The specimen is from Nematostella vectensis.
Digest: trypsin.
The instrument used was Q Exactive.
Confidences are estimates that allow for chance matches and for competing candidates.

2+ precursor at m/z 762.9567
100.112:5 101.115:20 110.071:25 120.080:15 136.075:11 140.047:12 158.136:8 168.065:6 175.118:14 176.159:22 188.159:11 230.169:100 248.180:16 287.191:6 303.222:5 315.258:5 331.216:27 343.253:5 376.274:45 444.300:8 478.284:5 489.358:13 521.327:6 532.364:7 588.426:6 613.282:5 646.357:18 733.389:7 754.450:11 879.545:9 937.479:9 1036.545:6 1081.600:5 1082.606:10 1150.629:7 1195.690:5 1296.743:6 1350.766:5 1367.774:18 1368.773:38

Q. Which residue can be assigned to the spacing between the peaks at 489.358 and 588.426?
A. Spacing 99.068 -> valine (V), residue mass 99.068.

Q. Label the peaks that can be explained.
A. 376.274 y(1) | 489.358 y(2) | 588.426 y(3) | 879.545 y(6) | 1081.600 y(8) | 331.216 b(1) | 444.300 b(2) | 646.357 b(4) | 733.389 b(5) | 937.479 b(7) | 1036.545 b(8) | 303.222 a(1) | 120.080 imm(F) | 230.169 cleaved tag

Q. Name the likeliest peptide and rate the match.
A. {"[TMT6plex]-TISDSGFVLK[TMT6plex]": "99%"}

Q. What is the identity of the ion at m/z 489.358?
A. That's y(2) at m/z 489.358, in other words the last 2 residues (LK), charge 1+.

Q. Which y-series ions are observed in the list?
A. y1, y2, y3, y6 and y8.